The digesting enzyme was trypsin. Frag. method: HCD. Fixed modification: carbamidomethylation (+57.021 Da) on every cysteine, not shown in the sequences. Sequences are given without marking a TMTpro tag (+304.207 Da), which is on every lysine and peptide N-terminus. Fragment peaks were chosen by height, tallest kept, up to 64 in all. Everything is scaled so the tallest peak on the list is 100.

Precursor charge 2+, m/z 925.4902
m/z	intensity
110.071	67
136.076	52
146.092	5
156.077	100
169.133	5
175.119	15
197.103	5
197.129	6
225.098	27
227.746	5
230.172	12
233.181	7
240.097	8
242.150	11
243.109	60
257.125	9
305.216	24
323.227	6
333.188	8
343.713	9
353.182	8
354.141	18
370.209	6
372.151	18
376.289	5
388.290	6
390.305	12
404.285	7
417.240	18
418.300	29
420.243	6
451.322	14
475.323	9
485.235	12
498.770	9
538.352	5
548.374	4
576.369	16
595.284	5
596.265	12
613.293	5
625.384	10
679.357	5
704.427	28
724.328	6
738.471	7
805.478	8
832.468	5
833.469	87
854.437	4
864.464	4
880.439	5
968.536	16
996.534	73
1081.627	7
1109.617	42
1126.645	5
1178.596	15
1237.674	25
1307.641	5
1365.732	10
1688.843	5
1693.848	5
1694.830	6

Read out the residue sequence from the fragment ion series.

The 2+ precursor at m/z 925.4902 corresponds to a neutral mass of 1848.966 Da.

y ions: C-terminus first, starting mass water plus a proton (19.018):
y1 156.077: +137.059 = H
y2 243.109: +87.032 = S
y3 372.151: +129.042 = E
y4 485.235: +113.084 = L/I
y5 613.293: +128.058 = Q
y7 854.437: +241.144 = a gap that may be L/I + Q (this step gives no order)
MH+ - last y ion: 995.54 = residues left unassigned

b series, read from the N-terminus, starting from a proton (1.007):
b1 418.300: +417.293 = L/I with the terminal +304.21
b2 475.323: +57.023 = G
b3 576.369: +101.046 = T
b4 704.427: +128.058 = Q
b5 833.469: +129.042 = E
b6 996.534: +163.065 = Y
b7 1109.617: +113.083 = L/I
b8 1237.674: +128.057 = Q
b9 1365.732: +128.058 = Q

The matched peptide reads LGTQEYLQQLESH and has a calculated mass of 1848.954 Da. The ladders do not distinguish L from I.

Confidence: 99%
Matched peaks: 110.071 (imm H), 136.076 (imm Y), 156.077 (y1), 225.098 (y2-H2O), 242.150 (int(LQ)), 243.109 (y2), 257.125 (int(QQ)), 305.216 (whole tag), 354.141 (y3-H2O), 370.209 (int(LQQ)), 372.151 (y3), 390.305 (a1), 418.300 (b1), 475.323 (b2), 485.235 (y4), 548.374 (a3), 576.369 (b3), 595.284 (y5-H2O), 596.265 (y5-NH3), 613.293 (y5), 704.427 (b4), 724.328 (y6-NH3), 805.478 (a5), 833.469 (b5), 854.437 (y7), 968.536 (a6), 996.534 (b6), 1081.627 (a7), 1109.617 (b7), 1237.674 (b8), 1365.732 (b9)